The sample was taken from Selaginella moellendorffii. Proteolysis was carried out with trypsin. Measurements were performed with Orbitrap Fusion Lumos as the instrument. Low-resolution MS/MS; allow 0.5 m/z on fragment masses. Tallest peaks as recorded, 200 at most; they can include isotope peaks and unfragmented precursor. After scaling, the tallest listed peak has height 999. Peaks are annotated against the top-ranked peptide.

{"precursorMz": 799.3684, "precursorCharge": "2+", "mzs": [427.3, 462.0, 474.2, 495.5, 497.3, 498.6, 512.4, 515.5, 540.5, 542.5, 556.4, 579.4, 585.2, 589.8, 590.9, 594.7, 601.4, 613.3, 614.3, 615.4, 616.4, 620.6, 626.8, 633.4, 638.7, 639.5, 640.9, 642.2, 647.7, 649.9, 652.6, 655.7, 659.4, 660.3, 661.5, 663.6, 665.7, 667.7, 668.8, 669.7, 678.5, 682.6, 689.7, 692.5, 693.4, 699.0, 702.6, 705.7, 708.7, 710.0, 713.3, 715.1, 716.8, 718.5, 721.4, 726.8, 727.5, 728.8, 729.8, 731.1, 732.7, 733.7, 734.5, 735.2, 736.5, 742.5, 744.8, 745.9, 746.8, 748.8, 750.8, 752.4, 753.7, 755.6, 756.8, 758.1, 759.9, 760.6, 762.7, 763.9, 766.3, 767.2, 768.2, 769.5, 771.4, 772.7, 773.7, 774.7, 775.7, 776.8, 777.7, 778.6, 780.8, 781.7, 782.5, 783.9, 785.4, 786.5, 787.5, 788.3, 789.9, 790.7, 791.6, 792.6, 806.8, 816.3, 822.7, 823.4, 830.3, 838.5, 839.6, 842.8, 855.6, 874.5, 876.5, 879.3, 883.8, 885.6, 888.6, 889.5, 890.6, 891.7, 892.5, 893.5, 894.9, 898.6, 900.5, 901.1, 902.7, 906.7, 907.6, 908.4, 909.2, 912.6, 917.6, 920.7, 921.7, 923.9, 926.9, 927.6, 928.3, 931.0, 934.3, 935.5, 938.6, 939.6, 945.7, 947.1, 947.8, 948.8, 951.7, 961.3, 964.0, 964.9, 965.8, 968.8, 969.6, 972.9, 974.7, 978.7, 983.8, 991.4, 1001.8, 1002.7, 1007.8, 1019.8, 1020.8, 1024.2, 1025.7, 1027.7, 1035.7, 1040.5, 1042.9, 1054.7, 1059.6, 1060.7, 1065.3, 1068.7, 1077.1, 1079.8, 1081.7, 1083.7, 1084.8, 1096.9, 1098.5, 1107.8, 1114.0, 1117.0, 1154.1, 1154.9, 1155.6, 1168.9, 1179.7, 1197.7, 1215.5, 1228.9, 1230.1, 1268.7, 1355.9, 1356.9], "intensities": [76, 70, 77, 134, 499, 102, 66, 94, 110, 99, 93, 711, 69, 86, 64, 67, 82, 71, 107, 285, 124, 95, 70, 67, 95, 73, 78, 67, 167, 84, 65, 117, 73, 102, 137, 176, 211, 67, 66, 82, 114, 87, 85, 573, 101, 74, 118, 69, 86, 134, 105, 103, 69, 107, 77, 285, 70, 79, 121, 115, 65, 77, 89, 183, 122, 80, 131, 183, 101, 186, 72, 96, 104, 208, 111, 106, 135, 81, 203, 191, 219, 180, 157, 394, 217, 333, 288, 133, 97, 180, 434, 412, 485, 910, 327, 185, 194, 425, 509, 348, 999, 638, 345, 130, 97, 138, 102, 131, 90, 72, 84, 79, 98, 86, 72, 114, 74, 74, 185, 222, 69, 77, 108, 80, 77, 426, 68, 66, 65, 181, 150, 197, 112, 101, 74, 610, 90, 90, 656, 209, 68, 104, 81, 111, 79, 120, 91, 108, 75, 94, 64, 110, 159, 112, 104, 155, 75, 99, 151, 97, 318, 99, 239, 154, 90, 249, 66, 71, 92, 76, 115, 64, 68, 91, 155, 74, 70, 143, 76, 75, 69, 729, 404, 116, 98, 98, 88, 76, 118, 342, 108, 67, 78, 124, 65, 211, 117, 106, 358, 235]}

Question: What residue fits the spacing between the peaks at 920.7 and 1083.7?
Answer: With a residue mass of 163.1, tyrosine (Y) matches the gap of 163.0.

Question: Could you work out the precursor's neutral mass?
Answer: Taking the proton mass 1.00728 off the m/z and then multiplying by 2 gives 1596.722 Da.

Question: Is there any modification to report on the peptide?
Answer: Nope.

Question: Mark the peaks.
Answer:
579.4	y5
692.5	y6 +L
791.6	y7 +V
920.7	y8 +E
1083.7	y9 +Y
1154.9	y10 +A
1268.7	y11 +N
1355.9	y12 +S
678.5	b6
906.7	b8 +EV
427.3	b4-17
497.3	b5-18
661.5	b6-17
888.6	b8-18
889.5	b8-17
693.4	y6+i
792.6	y7+i
890.6	b8-17+i
921.7	y8+i
1084.8	y9+i
1356.9	y12+i

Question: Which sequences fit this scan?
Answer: EISNAYEVLSDDDK
Reliability: 0.99

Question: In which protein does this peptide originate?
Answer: Uncharacterized protein (SELMODRAFT_133534, D8T762), residues 88 to 101; it is shared, with other genes numbering 1.

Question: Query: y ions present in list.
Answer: y5, y6, y7, y8, y9, y10, y11 and y12.